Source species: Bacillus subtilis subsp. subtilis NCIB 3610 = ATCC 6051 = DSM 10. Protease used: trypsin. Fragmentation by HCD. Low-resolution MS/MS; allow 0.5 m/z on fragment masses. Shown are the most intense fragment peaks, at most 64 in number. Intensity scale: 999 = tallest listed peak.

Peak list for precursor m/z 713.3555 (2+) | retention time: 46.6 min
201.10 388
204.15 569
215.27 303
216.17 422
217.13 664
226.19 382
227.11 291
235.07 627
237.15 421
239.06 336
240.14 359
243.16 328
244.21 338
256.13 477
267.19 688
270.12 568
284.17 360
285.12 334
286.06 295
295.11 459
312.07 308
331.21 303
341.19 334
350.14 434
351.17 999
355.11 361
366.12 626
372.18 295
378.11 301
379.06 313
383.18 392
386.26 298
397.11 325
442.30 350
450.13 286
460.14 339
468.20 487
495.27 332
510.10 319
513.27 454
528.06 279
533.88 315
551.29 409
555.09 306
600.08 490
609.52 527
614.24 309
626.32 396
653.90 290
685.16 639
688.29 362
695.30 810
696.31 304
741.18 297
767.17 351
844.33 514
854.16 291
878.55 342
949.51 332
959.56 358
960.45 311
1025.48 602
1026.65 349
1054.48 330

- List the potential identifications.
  {"GSLNSLIDMYQGK": "98%"}

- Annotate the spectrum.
  y2 (204.15) | y5 (626.32) | b3-H2O (240.14) | y4 (495.27) | y9 (1054.48) | y6 (741.18) | b4 (372.18) | y7 (854.16) | y9 2+ (528.06)

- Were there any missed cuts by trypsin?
  None present.